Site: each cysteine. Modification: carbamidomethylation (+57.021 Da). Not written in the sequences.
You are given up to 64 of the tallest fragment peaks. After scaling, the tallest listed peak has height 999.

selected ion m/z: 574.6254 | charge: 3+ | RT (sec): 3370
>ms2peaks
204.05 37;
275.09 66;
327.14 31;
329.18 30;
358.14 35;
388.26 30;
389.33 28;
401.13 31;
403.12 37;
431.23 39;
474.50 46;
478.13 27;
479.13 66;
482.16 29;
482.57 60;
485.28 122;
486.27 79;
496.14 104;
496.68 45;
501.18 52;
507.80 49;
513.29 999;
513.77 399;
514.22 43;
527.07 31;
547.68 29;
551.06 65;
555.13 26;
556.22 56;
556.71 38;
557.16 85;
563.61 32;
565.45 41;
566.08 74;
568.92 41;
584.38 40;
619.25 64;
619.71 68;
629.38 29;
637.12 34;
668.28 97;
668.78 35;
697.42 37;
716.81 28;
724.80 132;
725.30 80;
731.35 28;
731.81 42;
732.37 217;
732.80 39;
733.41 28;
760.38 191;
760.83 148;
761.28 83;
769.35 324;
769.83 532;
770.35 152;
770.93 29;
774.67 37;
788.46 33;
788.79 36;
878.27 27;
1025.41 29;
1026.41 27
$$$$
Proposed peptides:
1) TM[+15.9949]LSDLQSVLDDLQK (good, 90%)
PTMs: oxidation on M2
Formula: C72H124N18O28S
Intensity explained: 11%
Bonds covered: 3 of 14
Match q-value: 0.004
Observed mass: 1720.854 Da
Residues the ladder does not order: T1-V9, L10-D12, Q14-K15
Annotation: 275.09 is y2, 388.26 is y3, 731.35 is y6, 496.14 is b9^2, 668.28 is b12^2, 724.80 is b13^2, 485.28 is y4-18, 431.23 is b4-18

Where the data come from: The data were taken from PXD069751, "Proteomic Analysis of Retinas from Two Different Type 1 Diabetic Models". Organism(s): Mus musculus. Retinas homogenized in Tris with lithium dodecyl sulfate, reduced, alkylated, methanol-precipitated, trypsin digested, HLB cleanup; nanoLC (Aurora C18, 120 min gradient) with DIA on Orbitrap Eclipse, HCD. Recorded for this sample: material: retina. The peptides result from digestion with trypsin. The instrument in this experiment was Orbitrap Eclipse; ions were fragmented by CID. Low-resolution MS/MS; allow 0.5 m/z on fragment masses.